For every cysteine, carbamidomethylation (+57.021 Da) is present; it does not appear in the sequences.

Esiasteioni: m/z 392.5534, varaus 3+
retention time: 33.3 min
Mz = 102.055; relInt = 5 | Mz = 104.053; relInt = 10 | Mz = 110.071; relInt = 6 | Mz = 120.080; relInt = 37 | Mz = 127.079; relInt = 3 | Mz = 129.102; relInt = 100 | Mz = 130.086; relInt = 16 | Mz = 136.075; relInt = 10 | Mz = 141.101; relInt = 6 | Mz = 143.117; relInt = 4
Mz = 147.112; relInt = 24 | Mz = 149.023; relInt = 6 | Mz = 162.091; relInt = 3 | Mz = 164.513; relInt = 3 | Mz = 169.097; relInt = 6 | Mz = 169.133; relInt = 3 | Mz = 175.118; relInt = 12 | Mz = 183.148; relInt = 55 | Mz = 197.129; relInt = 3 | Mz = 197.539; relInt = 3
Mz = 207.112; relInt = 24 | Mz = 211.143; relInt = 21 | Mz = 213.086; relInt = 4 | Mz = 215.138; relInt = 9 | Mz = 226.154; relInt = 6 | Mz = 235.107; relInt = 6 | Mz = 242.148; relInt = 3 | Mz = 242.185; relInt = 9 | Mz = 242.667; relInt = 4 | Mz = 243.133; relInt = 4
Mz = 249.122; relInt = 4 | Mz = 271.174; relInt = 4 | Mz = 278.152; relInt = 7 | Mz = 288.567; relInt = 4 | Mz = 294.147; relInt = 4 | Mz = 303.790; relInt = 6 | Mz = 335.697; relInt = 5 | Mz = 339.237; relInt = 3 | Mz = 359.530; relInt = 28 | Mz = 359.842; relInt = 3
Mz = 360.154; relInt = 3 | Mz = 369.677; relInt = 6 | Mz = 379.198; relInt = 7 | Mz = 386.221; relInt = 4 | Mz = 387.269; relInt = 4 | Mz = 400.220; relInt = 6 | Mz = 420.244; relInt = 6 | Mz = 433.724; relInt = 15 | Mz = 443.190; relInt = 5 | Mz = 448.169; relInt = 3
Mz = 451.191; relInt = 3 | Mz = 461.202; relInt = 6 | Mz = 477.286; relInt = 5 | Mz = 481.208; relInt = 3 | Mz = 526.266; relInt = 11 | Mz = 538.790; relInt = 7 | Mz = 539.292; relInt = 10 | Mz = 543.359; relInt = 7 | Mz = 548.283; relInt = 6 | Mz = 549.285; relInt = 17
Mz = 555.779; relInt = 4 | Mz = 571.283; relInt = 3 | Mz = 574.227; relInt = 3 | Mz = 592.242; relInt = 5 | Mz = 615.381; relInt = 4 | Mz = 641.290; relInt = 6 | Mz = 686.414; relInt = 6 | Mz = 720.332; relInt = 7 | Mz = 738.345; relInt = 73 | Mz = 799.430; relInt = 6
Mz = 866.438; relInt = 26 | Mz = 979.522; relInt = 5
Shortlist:
- VPIKPDFTMK	near certain
PTMs: none
Explained intensity: 57%
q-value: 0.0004
Order taken from the database: none
Fragment assignments:
- 147.112: y1
- 278.152: y2
- 379.198: y3
- 526.266: y4
- 641.290: y5
- 738.345: y6
- 369.677: y6++
- 866.438: y7
- 433.724: y7++
- 979.522: y8
- 538.790: y9++
- 359.530: y9+++
- 197.129: b2
- 129.102: y1-H2O
- 130.086: y1-NH3
- 720.332: y6-H2O
- 211.143: b4-NH3++
- 169.133: a2
- 339.237: internal PIK
- 360.154: internal PDF
- 461.202: internal PDFT
- 592.242: internal PDFTM
- 104.053: imm M
- 120.080: imm F

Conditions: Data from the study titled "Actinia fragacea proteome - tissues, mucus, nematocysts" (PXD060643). In terms of species, the sample is from Actinia fragacea. Sample conditions: extract: SDT buffer protein extract, trypsin digest. Protein digestion was performed with trypsin. Instrument used: Q Exactive HF. Fragmentation used: HCD.